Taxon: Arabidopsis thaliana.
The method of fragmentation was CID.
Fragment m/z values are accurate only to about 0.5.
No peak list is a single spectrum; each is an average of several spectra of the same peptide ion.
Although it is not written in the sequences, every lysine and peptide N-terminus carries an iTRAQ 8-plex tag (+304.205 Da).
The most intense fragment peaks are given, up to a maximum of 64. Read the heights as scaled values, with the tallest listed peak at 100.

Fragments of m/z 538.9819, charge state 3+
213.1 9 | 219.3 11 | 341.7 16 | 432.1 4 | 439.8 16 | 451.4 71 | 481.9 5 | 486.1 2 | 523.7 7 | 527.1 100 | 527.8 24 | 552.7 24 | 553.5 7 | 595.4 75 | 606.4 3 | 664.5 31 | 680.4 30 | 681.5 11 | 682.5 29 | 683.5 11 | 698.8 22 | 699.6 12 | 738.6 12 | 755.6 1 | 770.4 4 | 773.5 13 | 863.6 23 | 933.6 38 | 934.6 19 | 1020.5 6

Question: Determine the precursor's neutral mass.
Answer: Mass (neutral) 1613.924 Da, computed as (m/z − 1.00728) × 3.

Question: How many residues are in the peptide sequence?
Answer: Length: 10 residues.

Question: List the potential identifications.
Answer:
* FVEGPVSGSK 99%

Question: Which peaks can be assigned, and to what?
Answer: y3 (595.4), y1 (451.4), b6 (933.6), y4-H2O (664.5), b3 (680.4), y4 (682.5), b6 M+1 (934.6), y6(2+) (439.8), y4(2+) (341.7), y4 M+1 (683.5), b3 M+1 (681.5), b7 (1020.5)

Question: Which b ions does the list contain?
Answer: b3, b6 and b7.